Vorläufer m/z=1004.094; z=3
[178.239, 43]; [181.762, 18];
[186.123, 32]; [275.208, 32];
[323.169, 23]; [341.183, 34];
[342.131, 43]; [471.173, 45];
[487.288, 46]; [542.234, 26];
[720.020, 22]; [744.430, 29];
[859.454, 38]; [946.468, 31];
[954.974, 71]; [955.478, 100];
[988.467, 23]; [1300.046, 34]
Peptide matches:
1) EGKPEDEVEPEDEEKS(ph)DEDEKPDKK (0.60)
Labelled peaks:
275.208,y2+
341.183,int. KPD
342.131,int. PED
471.173,int. PEDE
487.288,y4+
744.430,y6+
859.454,y7+
1300.046,y21++

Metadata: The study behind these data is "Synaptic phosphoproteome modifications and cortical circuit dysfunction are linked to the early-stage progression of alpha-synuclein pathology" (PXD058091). The sample originates from Mus musculus. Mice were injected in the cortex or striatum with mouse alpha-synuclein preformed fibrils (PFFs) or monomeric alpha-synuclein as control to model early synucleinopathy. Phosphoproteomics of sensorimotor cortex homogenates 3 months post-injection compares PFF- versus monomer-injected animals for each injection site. Conditions of this sample: strain: C57; material: sensorimotor cortex homogenate; treatment: monomeric alpha-synuclein (control); time: 3 months post-injection; extract: phosphopeptide enrichment (PolyMAC). Enzyme: trypsin. Instrument: Orbitrap Fusion Lumos; fragmentation: HCD.